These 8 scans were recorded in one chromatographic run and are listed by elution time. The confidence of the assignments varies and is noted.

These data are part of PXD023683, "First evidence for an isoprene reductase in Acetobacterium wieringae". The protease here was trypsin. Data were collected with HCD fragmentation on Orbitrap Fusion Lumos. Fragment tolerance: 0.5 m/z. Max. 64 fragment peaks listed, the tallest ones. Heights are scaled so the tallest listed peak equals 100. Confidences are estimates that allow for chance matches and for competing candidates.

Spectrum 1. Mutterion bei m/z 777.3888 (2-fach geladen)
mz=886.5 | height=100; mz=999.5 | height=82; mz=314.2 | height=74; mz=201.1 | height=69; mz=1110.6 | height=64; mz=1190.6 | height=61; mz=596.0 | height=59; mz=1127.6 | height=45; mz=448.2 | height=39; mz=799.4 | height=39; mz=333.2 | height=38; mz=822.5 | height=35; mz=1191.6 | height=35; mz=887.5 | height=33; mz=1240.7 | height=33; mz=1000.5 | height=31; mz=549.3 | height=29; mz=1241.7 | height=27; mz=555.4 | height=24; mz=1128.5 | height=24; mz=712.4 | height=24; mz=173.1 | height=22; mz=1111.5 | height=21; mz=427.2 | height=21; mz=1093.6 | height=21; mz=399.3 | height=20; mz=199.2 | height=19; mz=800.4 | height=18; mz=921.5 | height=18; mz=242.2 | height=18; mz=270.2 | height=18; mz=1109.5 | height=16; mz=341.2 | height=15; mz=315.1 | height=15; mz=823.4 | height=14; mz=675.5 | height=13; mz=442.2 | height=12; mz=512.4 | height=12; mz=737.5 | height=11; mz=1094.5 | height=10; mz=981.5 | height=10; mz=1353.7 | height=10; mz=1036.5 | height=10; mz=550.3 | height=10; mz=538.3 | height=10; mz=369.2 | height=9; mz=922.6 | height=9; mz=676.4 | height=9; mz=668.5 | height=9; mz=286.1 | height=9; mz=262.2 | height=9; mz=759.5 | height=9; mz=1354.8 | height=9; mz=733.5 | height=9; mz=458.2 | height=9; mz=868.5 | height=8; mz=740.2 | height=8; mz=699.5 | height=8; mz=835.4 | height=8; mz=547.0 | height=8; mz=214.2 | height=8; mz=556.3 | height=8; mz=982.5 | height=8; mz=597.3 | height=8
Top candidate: AEIIQLSSYTN(+0.98)GEK (very strong)
Bonds covered: 10 of 13
Interpreted peaks: y3 333.2, y4 448.2, y5 549.3, y6 712.4, y7 799.4, y8 886.5, y9 999.5, y10 1127.6, y11 1240.7, y12 1353.7, b2 201.1, b3 314.2, b4 427.2, b5 555.4, b6 668.5, y9-H2O 981.5, b5-NH3 538.3, b7-H2O 737.5, a2 173.1, a3 286.1, a4 399.3, y5 isotope 550.3, b5 isotope 556.3, y7 isotope 800.4, y8 isotope 887.5, y9 isotope 1000.5, y10 isotope 1128.5, y11 isotope 1241.7, y12 isotope 1354.8

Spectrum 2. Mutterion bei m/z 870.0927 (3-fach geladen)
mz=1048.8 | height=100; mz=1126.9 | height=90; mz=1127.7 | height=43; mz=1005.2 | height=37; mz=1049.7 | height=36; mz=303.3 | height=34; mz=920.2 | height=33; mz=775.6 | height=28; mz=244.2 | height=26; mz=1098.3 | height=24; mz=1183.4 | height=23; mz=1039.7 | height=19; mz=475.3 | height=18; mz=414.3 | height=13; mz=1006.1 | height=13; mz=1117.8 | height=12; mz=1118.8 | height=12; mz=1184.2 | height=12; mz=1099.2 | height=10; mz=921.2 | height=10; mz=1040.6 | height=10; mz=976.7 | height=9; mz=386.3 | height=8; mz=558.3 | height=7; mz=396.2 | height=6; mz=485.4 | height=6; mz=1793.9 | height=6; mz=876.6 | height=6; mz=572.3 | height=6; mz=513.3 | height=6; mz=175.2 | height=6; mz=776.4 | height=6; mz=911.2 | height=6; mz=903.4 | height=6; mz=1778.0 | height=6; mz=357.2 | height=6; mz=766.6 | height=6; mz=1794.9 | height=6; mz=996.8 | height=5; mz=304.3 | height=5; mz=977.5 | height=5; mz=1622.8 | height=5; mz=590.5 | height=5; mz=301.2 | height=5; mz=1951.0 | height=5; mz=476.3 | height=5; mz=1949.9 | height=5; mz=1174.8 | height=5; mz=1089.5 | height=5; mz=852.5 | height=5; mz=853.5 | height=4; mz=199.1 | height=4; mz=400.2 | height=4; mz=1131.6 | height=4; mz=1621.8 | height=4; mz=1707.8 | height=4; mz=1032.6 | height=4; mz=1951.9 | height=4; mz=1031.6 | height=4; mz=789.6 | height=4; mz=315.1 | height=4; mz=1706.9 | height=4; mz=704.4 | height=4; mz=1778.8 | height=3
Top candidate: SGVLGVSGISSDFRDVEGAANN(+0.98)GDKR (strong)
Bonds covered: 17 of 25
Interpreted peaks: y1 175.2, y2 303.3, y4 475.3, y5 590.5, y6 704.4, y9 903.4, y10 1032.6, y11 1131.6, y14^2 775.6, y16^2 876.6, y17^2 920.2, y18^2 976.7, y19^2 1005.2, y20^2 1048.8, y21^2 1098.3, y22^2 1126.9, y23^2 1183.4, b3 244.2, b4 357.2, b5 414.3, b6 513.3, y3-H2O 400.2, y20-H2O^2 1039.7, y22-H2O^2 1117.8, b5-H2O 396.2, a6 485.4, a12 1031.6, y4 isotope 476.3

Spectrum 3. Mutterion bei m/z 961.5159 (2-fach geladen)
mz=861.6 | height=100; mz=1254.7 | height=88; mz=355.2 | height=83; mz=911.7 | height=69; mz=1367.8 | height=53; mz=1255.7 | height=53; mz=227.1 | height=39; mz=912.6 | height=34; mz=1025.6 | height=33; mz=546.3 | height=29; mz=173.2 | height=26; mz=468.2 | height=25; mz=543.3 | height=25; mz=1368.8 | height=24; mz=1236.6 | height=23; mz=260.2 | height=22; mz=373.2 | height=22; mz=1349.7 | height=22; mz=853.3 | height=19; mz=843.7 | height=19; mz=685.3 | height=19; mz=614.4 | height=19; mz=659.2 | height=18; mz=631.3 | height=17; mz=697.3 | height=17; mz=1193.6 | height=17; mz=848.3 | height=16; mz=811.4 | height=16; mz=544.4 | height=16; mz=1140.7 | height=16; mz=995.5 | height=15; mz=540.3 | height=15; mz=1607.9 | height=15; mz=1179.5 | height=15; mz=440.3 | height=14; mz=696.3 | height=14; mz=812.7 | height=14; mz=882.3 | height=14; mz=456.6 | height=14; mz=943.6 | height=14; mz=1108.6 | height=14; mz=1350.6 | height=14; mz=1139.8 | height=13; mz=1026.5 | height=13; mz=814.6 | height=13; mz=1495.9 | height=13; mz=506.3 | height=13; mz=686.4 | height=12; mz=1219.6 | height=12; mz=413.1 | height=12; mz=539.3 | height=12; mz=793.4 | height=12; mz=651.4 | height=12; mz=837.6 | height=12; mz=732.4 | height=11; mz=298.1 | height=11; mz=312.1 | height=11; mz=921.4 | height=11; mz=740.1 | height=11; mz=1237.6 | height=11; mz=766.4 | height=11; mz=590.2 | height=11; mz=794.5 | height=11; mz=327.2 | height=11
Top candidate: TVPEQLN(+0.98)NNPEAAGIILK (weak); or TVPEQLNN(+0.98)NPEAAGIILK (very weak); or TVPEQLNNN(+0.98)PEAAGIILK (very weak)
Interpreted peaks, assuming the first: y2 260.2, y3 373.2, y5 543.3, y6 614.4, y8 814.6, y9 911.7, y10 1025.6, y12 1254.7, y13 1367.8, y14 1495.9, y16^2 861.6, b3 298.1, b10 1108.6, y3-H2O 355.2, y12-H2O 1236.6, y13-H2O 1349.7, b6-NH3 651.4, b7-NH3 766.4, a2 173.2, y9 isotope 912.6, y10 isotope 1026.5, y12 isotope 1255.7, y13-H2O isotope 1350.6, y13 isotope 1368.8

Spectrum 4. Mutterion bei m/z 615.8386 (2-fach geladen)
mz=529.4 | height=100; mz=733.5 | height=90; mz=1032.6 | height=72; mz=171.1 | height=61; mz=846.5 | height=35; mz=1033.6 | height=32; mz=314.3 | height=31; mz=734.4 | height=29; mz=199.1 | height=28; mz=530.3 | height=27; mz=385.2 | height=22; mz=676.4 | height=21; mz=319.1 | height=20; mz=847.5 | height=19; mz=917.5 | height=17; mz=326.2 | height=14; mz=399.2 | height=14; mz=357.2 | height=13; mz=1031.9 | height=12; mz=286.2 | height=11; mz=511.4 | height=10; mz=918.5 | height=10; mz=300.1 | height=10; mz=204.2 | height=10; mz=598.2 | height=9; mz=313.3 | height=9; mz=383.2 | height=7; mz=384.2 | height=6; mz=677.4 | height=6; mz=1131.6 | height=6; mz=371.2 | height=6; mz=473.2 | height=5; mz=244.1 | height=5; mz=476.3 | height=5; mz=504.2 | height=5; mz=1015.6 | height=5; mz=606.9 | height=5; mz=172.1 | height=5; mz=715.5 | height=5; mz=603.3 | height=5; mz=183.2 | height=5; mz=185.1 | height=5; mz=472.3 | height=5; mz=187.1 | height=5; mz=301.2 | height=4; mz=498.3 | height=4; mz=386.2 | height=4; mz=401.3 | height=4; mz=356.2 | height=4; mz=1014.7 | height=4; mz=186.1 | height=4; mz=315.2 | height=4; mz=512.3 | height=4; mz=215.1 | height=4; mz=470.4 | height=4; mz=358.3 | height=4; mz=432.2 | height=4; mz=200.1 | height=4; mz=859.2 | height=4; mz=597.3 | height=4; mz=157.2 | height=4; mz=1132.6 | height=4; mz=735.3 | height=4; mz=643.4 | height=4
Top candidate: VVN(+0.98)ALGFPIDGK (very strong)
Bonds covered: 10 of 11
Interpreted peaks: y2 204.2, y3 319.1, y4 432.2, y5 529.4, y6 676.4, y7 733.5, y8 846.5, y9 917.5, y10 1032.6, y11 1131.6, b2 199.1, b3 314.3, b4 385.2, b5 498.3, y2-NH3 187.1, y5-H2O 511.4, y7-H2O 715.5, y10-H2O 1014.7, y10-NH3 1015.6, a2 171.1, a3 286.2, a4 357.2, a5 470.4, precursor-H2O^2 606.9, b4 isotope 386.2, y5 isotope 530.3, y6 isotope 677.4, y7 isotope 734.4, y8 isotope 847.5, y9 isotope 918.5, y10 isotope 1033.6, y11 isotope 1132.6

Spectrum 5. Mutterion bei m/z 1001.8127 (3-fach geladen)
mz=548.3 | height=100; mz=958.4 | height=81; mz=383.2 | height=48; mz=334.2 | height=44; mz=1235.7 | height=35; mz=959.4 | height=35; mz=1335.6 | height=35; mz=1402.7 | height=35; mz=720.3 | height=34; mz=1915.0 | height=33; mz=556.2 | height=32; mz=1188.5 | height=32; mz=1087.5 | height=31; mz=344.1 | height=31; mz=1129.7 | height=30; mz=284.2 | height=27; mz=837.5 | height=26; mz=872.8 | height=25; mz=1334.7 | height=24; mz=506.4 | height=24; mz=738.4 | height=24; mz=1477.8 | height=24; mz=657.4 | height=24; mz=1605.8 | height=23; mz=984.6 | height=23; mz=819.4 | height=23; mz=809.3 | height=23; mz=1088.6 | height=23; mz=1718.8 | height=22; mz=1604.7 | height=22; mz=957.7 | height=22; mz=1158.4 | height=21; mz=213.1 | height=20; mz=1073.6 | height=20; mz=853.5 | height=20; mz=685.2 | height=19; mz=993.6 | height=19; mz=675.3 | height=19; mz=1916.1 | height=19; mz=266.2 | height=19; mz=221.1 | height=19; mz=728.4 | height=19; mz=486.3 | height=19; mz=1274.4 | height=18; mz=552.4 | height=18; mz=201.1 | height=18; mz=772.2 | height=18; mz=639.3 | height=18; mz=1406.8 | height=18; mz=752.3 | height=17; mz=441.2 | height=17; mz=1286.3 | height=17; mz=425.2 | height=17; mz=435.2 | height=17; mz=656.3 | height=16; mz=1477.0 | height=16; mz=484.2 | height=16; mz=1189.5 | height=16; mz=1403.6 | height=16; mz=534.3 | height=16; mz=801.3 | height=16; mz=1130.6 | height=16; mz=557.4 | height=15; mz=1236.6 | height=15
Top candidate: GYIVTPDPMDPVIQAAFN(+0.98)DGAIHEFER (strong)
Bonds covered: 14 of 26
Interpreted peaks: y8 958.4, y9 1073.6, y10 1188.5, y11 1335.6, y12 1406.8, y13 1477.8, y15 1718.8, y17 1915.0, y17^3 639.3, y20^2 1129.7, y22^2 1235.7, y23^2 1286.3, b2 221.1, b3 334.2, b5 534.3, b21^2 1087.5, b7-H2O 728.4, y8 isotope 959.4, y10 isotope 1189.5, y17 isotope 1916.1

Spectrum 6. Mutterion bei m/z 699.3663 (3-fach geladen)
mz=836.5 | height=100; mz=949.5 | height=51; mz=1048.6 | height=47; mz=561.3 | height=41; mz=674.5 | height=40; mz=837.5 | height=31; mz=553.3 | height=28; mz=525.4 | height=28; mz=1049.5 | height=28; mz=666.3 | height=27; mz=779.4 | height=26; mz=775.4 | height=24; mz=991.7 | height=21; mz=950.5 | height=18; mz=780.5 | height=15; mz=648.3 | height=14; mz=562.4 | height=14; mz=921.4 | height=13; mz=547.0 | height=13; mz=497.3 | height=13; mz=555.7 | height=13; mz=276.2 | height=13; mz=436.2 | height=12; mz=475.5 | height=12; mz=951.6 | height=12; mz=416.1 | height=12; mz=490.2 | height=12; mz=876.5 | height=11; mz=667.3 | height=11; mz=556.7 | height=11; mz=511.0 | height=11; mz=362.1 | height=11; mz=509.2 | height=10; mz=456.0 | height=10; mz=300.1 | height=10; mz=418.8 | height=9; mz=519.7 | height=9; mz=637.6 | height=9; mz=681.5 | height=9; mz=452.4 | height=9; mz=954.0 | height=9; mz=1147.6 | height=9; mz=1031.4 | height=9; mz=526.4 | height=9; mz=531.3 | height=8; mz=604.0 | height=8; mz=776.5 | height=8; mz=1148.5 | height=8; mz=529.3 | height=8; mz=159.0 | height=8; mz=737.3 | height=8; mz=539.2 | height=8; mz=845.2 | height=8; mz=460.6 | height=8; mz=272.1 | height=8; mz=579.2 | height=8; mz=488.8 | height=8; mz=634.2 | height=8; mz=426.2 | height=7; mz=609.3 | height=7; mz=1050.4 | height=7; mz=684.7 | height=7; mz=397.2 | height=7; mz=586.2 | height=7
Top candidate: (+43.01)-GVDHTILGIVGDTTLADVEK (weak)
Interpreted peaks: y2 276.2, y4 490.2, y5 561.3, y6 674.5, y7 775.4, y8 876.5, y11 1147.6, b5 553.3, b6 666.3, b7 779.4, b8 836.5, b8^2 418.8, b9 949.5, b9^2 475.5, b6-H2O 648.3, y10 or b10 1048.6, y5 isotope 562.4, b6 isotope 667.3, y7 isotope 776.5, b7 isotope 780.5, b8 isotope 837.5, b9 isotope 950.5

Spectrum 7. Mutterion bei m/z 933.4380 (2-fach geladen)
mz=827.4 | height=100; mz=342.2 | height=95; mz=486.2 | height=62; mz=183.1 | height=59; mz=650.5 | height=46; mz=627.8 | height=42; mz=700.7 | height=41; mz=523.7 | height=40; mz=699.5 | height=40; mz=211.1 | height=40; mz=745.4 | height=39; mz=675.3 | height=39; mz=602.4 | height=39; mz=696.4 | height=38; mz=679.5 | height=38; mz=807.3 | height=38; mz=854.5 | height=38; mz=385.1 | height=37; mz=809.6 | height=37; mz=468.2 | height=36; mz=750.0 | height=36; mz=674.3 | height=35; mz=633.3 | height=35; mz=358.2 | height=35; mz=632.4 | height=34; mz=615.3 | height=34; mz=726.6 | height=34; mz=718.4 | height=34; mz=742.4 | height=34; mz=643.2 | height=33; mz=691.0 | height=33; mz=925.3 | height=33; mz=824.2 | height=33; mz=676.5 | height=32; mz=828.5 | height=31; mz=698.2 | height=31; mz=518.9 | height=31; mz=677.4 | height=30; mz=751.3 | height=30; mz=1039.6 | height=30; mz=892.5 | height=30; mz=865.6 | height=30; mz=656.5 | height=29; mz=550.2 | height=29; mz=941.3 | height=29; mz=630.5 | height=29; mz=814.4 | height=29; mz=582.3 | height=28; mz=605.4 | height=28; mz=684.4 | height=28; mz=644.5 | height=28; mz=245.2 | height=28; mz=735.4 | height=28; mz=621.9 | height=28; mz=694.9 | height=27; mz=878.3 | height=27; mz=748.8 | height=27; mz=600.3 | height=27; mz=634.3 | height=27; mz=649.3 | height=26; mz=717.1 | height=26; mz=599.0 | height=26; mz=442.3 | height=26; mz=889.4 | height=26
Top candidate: ELLDEYEFPGDDTPII (strong)
Bonds covered: 5 of 15
Interpreted peaks: y2 245.2, y3 342.2, y8 827.4, b5 600.3, b7 892.5, b8 1039.6, b5-H2O 582.3, b6-H2O 745.4, a6 735.4, y8 isotope 828.5

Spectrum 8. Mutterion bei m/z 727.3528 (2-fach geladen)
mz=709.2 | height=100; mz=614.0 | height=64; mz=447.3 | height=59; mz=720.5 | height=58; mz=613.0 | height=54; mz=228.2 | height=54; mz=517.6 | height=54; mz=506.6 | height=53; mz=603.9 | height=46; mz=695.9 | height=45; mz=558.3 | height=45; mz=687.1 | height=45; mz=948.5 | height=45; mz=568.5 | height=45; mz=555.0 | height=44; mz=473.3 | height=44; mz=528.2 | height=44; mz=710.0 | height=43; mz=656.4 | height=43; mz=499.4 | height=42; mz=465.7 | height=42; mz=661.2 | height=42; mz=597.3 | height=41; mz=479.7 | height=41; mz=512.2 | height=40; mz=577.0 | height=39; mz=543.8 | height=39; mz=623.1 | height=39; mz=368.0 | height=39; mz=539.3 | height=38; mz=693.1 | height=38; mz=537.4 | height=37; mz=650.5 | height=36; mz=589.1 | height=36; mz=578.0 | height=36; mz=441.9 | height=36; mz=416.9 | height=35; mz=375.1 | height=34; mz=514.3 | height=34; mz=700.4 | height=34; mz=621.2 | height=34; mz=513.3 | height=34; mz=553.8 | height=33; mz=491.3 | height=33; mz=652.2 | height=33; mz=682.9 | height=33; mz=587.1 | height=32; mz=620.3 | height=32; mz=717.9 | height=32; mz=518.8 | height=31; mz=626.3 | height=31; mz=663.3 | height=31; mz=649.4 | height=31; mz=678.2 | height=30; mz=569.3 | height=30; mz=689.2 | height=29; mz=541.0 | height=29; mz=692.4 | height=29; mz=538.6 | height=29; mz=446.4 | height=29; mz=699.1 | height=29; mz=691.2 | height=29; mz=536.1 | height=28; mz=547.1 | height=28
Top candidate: (+43.01)-ALFMDIASDSVNK (moderate)
Interpreted peaks: y4 447.3, y6 649.4, y7 720.5, y9 948.5, y11^2 614.0, b2 228.2, b3 375.1, b5 621.2